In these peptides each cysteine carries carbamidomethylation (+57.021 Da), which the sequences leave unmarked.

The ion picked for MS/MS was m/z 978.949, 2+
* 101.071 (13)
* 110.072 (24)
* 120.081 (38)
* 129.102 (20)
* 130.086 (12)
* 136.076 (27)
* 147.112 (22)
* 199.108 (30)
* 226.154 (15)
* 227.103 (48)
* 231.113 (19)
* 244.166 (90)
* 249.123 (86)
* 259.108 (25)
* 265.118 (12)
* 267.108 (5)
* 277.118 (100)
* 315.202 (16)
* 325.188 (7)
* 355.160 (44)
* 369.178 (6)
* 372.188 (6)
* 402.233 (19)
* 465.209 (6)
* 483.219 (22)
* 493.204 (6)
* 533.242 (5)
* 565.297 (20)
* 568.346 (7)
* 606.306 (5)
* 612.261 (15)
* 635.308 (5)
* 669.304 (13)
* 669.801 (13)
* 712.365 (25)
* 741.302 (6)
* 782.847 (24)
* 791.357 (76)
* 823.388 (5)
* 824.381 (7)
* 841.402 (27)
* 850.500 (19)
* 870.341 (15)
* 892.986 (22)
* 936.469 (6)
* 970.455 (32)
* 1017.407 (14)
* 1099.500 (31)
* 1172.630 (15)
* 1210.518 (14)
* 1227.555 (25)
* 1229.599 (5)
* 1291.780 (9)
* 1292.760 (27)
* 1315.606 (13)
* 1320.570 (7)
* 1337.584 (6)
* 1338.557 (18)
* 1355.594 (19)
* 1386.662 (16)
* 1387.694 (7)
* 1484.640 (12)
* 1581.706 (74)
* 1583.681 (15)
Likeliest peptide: EFVPEQQEEEFYSAPK
Assignment confidence: 0.99
Runners-up: none found
Modified residues: none | Molecular formula: C89H125N19O31 | Calculated monoisotopic mass: 1955.8789 Da | Organism: Bacillus amyloliquefaciens | Precursor neutral mass: 1955.883 Da | Residues whose order the peaks leave open: E1-F2
Identified fragments: y1 147.112; y2 244.166; y3 315.202; y4 402.233; y5 565.297; y6 712.365; y7 841.402; y8 970.455; y9 1099.500; y10 1227.555; y11 1355.594; y12 1484.640; y13 1581.706; y13^2 791.357; b2 277.118; y1-H2O 129.102; y1-NH3 130.086; y2-H2O 226.154; y7-H2O 823.388; y7-NH3 824.381; y10-NH3 1210.518; y11-H2O 1337.584; y11-H2O^2 669.304; y11-NH3^2 669.801; y13-NH3^2 782.847; b2-H2O 259.108; a2 249.123; int. PE-CO 199.108; int. PE 227.103; int. PEQ 355.160; int. PEQQ 483.219; int. PEQQE 612.261; int. PEQQEE 741.302; imm(Q) 101.071; imm(F) 120.081; imm(Y) 136.076

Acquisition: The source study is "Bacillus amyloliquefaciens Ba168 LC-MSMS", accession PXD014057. Organism of origin: Bacillus amyloliquefaciens. Conditions of this sample: strain: Ba168 (CGMCC 6462); material: culture supernatant proteins; medium: inorganic nitrogen medium (glucose, ammonium sulfate); time: 72 h; extract: ammonium sulfate precipitate, tryptic digest. The proteins were cleaved with trypsin. Measurements were performed with Q Exactive as the instrument.